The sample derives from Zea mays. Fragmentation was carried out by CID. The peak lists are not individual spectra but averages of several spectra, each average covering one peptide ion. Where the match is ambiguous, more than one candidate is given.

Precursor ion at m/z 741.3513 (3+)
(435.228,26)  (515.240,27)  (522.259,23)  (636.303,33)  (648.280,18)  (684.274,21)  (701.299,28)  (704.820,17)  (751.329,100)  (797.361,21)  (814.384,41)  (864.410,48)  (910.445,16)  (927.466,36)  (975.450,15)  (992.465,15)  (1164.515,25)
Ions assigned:
y3+ +PYR: 435.228
y4+ +S: 522.259
y5+ +N: 636.303
y6+ +D: 751.329
y7+ +I: 864.410
y8+ +Q: 992.465
y10+ +GD: 1164.515
y11++ +M: 648.280
y12++ +L: 704.820
b5+: 515.240
b7+ +GE: 701.299
b8+ +I: 814.384
b9+ +L: 927.466
y8-NH3+: 975.450
b7-NH3+: 684.274
b8-NH3+: 797.361
b9-NH3+: 910.445
Candidate: SAENLGEILMGDQIDNSPYR (0.99)
Modifications: none
Chemical formula: C93H148N26O35S
Calculated mass: 2221.0321 Da
Bond coverage: 11 of 19
Order taken from the database: S1-L5, G6-E7, G11-D12, P18-R20